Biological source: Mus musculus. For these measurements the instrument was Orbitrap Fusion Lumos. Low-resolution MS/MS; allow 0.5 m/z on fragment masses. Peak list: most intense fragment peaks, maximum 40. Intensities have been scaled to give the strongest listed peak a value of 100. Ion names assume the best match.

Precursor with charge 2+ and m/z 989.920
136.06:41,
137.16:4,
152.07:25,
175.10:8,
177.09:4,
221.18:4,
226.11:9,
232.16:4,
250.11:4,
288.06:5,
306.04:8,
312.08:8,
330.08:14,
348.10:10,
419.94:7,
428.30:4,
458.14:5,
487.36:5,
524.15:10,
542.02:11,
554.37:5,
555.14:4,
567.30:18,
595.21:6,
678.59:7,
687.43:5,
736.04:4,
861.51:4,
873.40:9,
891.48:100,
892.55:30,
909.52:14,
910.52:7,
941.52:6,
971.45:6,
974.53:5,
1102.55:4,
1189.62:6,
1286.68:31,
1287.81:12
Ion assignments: no assignments
Candidate peptides: not identified
Observed mass: 1977.825 Da